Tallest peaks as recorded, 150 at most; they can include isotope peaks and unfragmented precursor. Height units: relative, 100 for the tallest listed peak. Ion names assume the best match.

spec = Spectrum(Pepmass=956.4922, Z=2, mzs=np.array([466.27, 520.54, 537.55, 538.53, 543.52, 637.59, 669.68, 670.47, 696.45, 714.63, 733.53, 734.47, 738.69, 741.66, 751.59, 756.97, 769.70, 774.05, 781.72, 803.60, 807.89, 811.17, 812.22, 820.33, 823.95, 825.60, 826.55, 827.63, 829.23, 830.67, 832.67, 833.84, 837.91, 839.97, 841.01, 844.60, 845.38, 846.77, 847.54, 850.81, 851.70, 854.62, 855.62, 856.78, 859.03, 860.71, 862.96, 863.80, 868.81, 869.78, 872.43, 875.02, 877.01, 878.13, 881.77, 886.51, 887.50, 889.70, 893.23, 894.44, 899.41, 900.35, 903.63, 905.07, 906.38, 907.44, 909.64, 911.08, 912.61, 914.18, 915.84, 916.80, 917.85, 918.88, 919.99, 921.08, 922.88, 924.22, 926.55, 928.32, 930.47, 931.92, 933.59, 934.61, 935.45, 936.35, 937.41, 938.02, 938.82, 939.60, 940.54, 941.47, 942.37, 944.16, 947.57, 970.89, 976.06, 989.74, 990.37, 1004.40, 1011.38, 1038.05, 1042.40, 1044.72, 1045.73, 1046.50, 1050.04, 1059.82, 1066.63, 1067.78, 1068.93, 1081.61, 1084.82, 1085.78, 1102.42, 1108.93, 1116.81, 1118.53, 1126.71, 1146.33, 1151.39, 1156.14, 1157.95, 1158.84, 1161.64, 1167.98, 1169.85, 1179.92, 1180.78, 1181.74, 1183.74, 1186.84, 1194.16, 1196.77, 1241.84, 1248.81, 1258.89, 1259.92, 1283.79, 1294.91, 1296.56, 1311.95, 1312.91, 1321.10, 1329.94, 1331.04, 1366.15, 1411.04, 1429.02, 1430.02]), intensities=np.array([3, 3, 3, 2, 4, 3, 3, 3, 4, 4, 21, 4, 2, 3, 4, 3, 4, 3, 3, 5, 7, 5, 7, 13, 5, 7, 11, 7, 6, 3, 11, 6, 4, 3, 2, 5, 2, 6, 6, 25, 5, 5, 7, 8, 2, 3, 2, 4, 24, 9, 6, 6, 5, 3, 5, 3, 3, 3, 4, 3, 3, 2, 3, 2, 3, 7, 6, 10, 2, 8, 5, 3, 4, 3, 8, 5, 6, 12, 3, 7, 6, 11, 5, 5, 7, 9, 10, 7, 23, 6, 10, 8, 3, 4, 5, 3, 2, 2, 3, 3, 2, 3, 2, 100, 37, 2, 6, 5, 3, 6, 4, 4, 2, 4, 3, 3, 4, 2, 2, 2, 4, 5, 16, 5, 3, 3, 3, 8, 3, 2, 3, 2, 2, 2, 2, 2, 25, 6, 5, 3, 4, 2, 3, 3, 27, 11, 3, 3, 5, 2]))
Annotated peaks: 733.53 = y7, 832.67 = y8, 1044.72 = y10, 1157.95 = y11, 1258.89 = y12, 1329.94 = y13, 1429.02 = y14, 820.33 = y16++, 868.81 = b9, 1179.92 = b12, 1241.84 = y12-NH3, 1312.91 = y13-NH3, 850.81 = b9-H2O, 734.47 = y7 M+1, 833.84 = y8 M+1, 851.70 = b9-H2O M+1, 869.78 = b9 M+1, 1045.73 = y10 M+1, 1158.84 = y11 M+1, 1180.78 = b12 M+1, 1259.92 = y12 M+1, 1331.04 = y13 M+1, 1430.02 = y14 M+1
What it could be:
1. VSSPLVATLPDVGSDNNAR (firm, 99%)
Mods: none | Calculated monoisotopic mass: 1910.9698 Da | Mass error: +0.0 ppm | Backbone bonds with an ion: 8 of 18 | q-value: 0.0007 | Neutral mass: 1910.970 Da | Order not fixed by the main ion series: V1-S3, P4-L5, P10-D11, G13-R19

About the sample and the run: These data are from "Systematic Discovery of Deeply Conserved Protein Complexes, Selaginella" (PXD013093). Species sampled: Selaginella moellendorffii. Sample details: run type: fraction series; material: green tissue; extract: native protein extract, size exclusion chromatography; fraction: SEC fraction 12. Peptides were generated by digestion with trypsin. Mass spectrometer: Orbitrap Fusion Lumos. Fragments were measured at unit resolution, so match them within 0.5 m/z.